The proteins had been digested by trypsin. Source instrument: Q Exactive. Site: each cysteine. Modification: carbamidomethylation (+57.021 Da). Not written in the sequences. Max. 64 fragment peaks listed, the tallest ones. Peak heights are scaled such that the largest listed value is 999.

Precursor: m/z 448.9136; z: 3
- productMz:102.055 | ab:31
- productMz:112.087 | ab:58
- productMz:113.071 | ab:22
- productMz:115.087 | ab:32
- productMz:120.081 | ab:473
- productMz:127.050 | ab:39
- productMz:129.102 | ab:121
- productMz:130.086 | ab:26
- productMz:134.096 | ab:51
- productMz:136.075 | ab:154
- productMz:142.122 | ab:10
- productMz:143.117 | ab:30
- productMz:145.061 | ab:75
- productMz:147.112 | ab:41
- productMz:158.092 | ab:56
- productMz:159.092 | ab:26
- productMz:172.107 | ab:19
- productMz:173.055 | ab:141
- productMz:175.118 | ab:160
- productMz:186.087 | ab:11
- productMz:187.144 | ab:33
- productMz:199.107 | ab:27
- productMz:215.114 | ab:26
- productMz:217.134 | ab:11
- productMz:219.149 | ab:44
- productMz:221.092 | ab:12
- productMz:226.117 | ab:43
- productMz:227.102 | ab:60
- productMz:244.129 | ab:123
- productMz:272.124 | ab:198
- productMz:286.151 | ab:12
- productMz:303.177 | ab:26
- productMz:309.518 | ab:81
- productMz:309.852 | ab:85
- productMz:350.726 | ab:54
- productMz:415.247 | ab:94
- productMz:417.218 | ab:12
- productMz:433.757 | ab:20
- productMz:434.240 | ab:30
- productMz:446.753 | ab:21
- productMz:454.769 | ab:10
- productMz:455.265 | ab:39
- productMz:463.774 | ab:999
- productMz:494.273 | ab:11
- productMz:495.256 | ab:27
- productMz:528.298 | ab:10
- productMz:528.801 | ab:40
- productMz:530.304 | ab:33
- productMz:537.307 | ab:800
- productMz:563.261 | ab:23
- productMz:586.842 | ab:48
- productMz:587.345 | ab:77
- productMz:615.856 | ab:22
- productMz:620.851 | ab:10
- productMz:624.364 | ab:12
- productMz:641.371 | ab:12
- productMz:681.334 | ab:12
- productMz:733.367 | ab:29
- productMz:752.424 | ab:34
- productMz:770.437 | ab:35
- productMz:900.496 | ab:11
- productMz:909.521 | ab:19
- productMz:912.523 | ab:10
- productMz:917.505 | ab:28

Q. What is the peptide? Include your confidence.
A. DGVFPEK[Trimethyl]LNAGR (good, 90%)

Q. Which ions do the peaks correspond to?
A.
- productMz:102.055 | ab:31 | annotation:immonium E
- productMz:112.087 | ab:58 | annotation:immonium R-NH3
- productMz:113.071 | ab:22 | annotation:unknown
- productMz:115.087 | ab:32 | annotation:unknown
- productMz:120.081 | ab:473 | annotation:immonium F
- productMz:127.050 | ab:39 | annotation:unknown
- productMz:129.102 | ab:121 | annotation:unknown
- productMz:130.086 | ab:26 | annotation:unknown
- productMz:134.096 | ab:51 | annotation:unknown
- productMz:136.075 | ab:154 | annotation:unknown
- productMz:142.122 | ab:10 | annotation:unknown
- productMz:143.117 | ab:30 | annotation:unknown
- productMz:145.061 | ab:75 | annotation:a2
- productMz:147.112 | ab:41 | annotation:unknown
- productMz:158.092 | ab:56 | annotation:y1-NH3
- productMz:159.092 | ab:26 | annotation:unknown
- productMz:172.107 | ab:19 | annotation:unknown
- productMz:173.055 | ab:141 | annotation:b2
- productMz:175.118 | ab:160 | annotation:y1
- productMz:186.087 | ab:11 | annotation:int(NA)
- productMz:187.144 | ab:33 | annotation:unknown
- productMz:199.107 | ab:27 | annotation:int(PE-CO)
- productMz:215.114 | ab:26 | annotation:y2-NH3
- productMz:217.134 | ab:11 | annotation:unknown
- productMz:219.149 | ab:44 | annotation:unknown
- productMz:221.092 | ab:12 | annotation:unknown
- productMz:226.117 | ab:43 | annotation:unknown
- productMz:227.102 | ab:60 | annotation:int(PE)
- productMz:244.129 | ab:123 | annotation:a3
- productMz:272.124 | ab:198 | annotation:b3
- productMz:286.151 | ab:12 | annotation:y3-NH3
- productMz:303.177 | ab:26 | annotation:y3
- productMz:309.518 | ab:81 | annotation:unknown
- productMz:309.852 | ab:85 | annotation:unknown
- productMz:350.726 | ab:54 | annotation:y6(2+)
- productMz:415.247 | ab:94 | annotation:y7(2+)
- productMz:417.218 | ab:12 | annotation:y4
- productMz:433.757 | ab:20 | annotation:unknown
- productMz:434.240 | ab:30 | annotation:unknown
- productMz:446.753 | ab:21 | annotation:unknown
- productMz:454.769 | ab:10 | annotation:y8-H2O(2+)
- productMz:455.265 | ab:39 | annotation:unknown
- productMz:463.774 | ab:999 | annotation:y8(2+)
- productMz:494.273 | ab:11 | annotation:unknown
- productMz:495.256 | ab:27 | annotation:unknown
- productMz:528.298 | ab:10 | annotation:y9-H2O(2+)
- productMz:528.801 | ab:40 | annotation:unknown
- productMz:530.304 | ab:33 | annotation:y5
- productMz:537.307 | ab:800 | annotation:y9(2+)
- productMz:563.261 | ab:23 | annotation:unknown
- productMz:586.842 | ab:48 | annotation:y10(2+)
- productMz:587.345 | ab:77 | annotation:unknown
- productMz:615.856 | ab:22 | annotation:unknown
- productMz:620.851 | ab:10 | annotation:unknown
- productMz:624.364 | ab:12 | annotation:unknown
- productMz:641.371 | ab:12 | annotation:unknown
- productMz:681.334 | ab:12 | annotation:unknown
- productMz:733.367 | ab:29 | annotation:unknown
- productMz:752.424 | ab:34 | annotation:unknown
- productMz:770.437 | ab:35 | annotation:unknown
- productMz:900.496 | ab:11 | annotation:unknown
- productMz:909.521 | ab:19 | annotation:y8-NH3
- productMz:912.523 | ab:10 | annotation:unknown
- productMz:917.505 | ab:28 | annotation:unknown

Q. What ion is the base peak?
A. Peak m/z 463.774 -> y8(2+): the last 8 residues (PEKLNAGR), charge 2+.

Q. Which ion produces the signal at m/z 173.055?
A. You are looking at b2 at m/z 173.055, which corresponds to the first 2 residues (DG), charge 1+.